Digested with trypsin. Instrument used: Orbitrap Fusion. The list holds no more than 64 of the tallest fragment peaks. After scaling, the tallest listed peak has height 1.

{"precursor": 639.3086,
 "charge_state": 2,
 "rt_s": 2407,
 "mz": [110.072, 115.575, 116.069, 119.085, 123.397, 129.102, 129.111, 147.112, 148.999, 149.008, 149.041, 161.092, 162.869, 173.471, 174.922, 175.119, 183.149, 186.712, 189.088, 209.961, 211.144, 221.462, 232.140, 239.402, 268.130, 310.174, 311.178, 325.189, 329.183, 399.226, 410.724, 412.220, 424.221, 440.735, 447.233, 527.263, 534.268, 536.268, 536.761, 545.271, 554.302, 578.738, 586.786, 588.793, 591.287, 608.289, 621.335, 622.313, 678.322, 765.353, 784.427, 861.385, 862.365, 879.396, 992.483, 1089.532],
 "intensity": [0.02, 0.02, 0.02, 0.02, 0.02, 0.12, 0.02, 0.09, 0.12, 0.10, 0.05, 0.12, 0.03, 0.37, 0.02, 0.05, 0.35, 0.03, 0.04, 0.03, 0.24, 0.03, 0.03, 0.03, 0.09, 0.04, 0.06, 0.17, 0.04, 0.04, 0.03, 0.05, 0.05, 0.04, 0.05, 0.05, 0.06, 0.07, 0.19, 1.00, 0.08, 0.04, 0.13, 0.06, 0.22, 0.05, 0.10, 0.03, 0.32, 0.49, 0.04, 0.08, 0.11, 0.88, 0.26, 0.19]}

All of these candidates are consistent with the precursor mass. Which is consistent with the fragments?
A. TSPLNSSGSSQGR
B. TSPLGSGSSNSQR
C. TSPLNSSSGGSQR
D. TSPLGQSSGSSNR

Which one? A, TSPLNSSGSSQGR.

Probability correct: 0.99
Peak identities: 545.271 y(11)^2+ | 879.396 y(9) | 765.353 y(8) | 183.149 internal PL-28 | 678.322 y(7) | 992.483 y(10) | 211.144 internal PL | 591.287 y(6) | 536.761 y(11)-17^2+ | 1089.532 y(11) | 325.189 internal PLN | 161.092 a(2) | 862.365 y(9)-17 | 268.130 b(3)-18 | 861.385 y(9)-18 | 536.268 y(11)-18^2+ | 588.793 y(12)^2+ | 534.268 y(5) | 412.220 internal SPLN | 175.119 y(1) | 447.233 y(4) | 399.226 b(4) | 189.088 b(2) | 232.140 y(2)